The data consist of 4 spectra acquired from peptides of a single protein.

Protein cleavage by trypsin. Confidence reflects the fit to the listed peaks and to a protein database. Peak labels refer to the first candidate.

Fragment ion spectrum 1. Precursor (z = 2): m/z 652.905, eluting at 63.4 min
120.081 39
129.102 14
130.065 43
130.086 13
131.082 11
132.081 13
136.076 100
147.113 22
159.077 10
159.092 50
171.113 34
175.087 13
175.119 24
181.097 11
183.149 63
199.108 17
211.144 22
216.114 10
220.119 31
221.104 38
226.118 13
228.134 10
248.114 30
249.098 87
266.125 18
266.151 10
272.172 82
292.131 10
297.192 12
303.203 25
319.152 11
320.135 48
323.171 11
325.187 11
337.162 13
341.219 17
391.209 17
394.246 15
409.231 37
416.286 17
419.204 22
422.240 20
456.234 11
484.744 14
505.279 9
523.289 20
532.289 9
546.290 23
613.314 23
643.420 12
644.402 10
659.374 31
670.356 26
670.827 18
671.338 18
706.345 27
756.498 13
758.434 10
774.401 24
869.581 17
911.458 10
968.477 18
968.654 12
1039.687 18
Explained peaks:
147.113 → y(1) +K
303.203 → y(3) +GV
416.286 → y(4) +L
643.420 → y(6) +NL
756.498 → y(7) +I
869.581 → y(8) +L
968.654 → y(9) +V
1039.687 → y(10) +A
266.125 → b(2) +QH
337.162 → b(3) +A
129.102 → y(1)-H2O
130.086 → y(1)-NH3
248.114 → b(2)-H2O
249.098 → b(2)-NH3
319.152 → b(3)-H2O
320.135 → b(3)-NH3
419.204 → b(4)-NH3
532.289 → b(5)-NH3
758.434 → b(7)-H2O
341.219 → int. LIN
Match: QHAVLINLLGVK
Probability correct: 99%
Close rivals: none close

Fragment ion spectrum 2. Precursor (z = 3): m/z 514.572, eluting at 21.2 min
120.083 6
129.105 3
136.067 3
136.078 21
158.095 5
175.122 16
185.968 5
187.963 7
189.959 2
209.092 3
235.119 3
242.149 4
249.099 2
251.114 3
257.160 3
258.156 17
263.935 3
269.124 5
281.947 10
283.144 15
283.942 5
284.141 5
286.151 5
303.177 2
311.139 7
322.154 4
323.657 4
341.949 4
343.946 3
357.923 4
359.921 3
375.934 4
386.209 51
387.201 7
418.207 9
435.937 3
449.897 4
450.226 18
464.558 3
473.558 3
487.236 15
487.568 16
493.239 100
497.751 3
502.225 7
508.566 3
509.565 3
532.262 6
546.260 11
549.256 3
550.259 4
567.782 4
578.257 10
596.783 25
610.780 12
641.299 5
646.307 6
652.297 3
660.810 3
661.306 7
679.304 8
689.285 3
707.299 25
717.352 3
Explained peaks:
322.154 → y(2) +M[Oxidation]R
418.207 → y(6)++
286.151 → b(2) +ER
578.257 → b(4) +YE
707.299 → b(5) +E
546.260 → b(8)++ +IRD
610.780 → b(9)++ +E
387.201 → y(3)-CH4SO
502.225 → y(4)-CH4SO
386.209 → y(6)-CH4SO++
269.124 → b(2)-NH3
689.285 → b(5)-H2O
258.156 → a(2)
550.259 → a(4)
679.304 → a(5)
493.239 → prec-CH4SO+++
508.566 → prec-H2O+++
Match: ERYEEIRDEM[Oxidation]R
Probability correct: 99%
Close rivals: none close

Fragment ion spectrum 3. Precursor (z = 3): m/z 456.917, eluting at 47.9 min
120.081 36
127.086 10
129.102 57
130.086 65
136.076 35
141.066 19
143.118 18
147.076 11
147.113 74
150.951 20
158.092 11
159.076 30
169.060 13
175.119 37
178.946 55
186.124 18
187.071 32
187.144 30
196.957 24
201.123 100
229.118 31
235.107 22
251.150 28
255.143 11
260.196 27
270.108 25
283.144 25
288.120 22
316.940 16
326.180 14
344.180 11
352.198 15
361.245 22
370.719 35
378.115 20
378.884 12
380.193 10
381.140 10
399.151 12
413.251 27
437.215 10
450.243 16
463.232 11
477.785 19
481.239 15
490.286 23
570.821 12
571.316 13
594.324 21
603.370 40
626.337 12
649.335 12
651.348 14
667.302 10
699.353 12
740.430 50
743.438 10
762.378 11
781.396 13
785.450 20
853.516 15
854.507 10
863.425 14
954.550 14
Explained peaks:
147.113 → y(1) +K
260.196 → y(2) +L
361.245 → y(3) +T
490.286 → y(4) +E
603.370 → y(5) +L
740.430 → y(6) +H
370.719 → y(6)++
853.516 → y(7) +L
954.550 → y(8) +T
477.785 → y(8)++
570.821 → y(10)++ +GE
229.118 → b(2) +VE
129.102 → y(1)-H2O
130.086 → y(1)-NH3
626.337 → y(11)-H2O++
201.123 → a(2)
270.108 → int. GET-H2O
288.120 → int. GET
344.180 → int. ETL
352.198 → int. TLH
380.193 → int. HLE
481.239 → int. ETLH
Match: VEGETLHLETLK
Probability correct: 99%
Close rivals: none close

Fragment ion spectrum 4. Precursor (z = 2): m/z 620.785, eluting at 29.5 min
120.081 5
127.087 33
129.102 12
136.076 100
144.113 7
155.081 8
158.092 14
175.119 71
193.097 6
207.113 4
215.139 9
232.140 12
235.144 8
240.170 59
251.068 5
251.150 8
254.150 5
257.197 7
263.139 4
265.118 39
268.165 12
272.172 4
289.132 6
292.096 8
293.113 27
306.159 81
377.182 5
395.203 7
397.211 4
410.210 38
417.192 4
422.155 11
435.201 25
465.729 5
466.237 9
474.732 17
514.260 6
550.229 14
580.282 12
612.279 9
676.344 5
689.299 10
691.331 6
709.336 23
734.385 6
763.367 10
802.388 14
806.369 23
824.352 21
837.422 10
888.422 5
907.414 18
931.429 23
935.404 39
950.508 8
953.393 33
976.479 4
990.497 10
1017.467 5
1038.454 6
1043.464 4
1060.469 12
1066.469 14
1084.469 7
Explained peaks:
175.119 → y(1) +R
306.159 → y(2) +M
435.201 → y(3) +E
550.229 → y(4) +D
410.210 → y(6)++ +IR
474.732 → y(7)++ +E
293.113 → b(2) +YE
422.155 → b(3) +E
806.369 → b(6) +IRD
935.404 → b(7) +E
158.092 → y(1)-NH3
289.132 → y(2)-NH3
417.192 → y(3)-H2O
689.299 → y(5)-NH3
802.388 → y(6)-NH3
931.429 → y(7)-NH3
465.729 → y(7)-H2O++
1060.469 → y(8)-NH3
265.118 → a(2)
907.414 → a(7)
612.279 → prec-NH3++
514.260 → int. EIRD
136.076 → Imm-Y
Match: YEEIRDEMR
Probability correct: 99%
Close rivals: none close
Another precursor seems to contribute: SGM[Oxidation]IQTAAQYR [z=2] - b(3) 292.096, y(3) 466.237, y(7) 837.422, y(8) 950.508

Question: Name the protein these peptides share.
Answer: Elongation factor 1 alpha long form (PTSG_02256, F2U1N5, Salpingoeca rosetta).

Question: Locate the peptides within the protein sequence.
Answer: QHAVLINLLGVK (142-153), ERYEEIRDEMR (172-182), YEEIRDEMR (174-182), VEGETLHLETLK (229-240).

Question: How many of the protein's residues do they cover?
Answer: Covered residues: 35/462 (8%).